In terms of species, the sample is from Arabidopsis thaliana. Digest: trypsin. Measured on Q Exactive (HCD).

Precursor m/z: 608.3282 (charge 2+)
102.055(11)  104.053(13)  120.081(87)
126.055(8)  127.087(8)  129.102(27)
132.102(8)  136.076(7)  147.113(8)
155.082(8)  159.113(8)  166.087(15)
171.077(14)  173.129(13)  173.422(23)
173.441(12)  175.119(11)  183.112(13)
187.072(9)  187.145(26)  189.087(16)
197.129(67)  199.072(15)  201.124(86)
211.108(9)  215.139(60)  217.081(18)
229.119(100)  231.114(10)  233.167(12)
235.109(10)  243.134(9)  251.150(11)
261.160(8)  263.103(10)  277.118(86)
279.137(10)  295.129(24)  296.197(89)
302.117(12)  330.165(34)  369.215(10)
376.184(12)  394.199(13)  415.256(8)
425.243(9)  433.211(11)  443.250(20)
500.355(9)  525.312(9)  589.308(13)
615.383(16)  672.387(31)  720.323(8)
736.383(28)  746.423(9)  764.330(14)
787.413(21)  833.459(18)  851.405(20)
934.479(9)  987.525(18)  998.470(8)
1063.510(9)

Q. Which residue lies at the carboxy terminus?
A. R (arginine).

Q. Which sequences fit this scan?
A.
#1 EVGPSMDLVIR | confident

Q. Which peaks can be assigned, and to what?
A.
m/z 175.119: y1
m/z 500.355: y4
m/z 615.383: y5
m/z 746.423: y6
m/z 833.459: y7
m/z 987.525: y9
m/z 229.119: b2
m/z 211.108: b2-H2O
m/z 102.055: a1
m/z 201.124: a2
m/z 104.053: imm(M)

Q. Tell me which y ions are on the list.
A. y1, y4, y5, y6, y7 and y9.

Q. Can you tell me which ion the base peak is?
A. The m/z 229.119 peak is b2, meaning the first 2 residues (EV), charge 1+.

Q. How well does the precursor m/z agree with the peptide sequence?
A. We calculate m/z 608.3237, so the error is +7.3 ppm.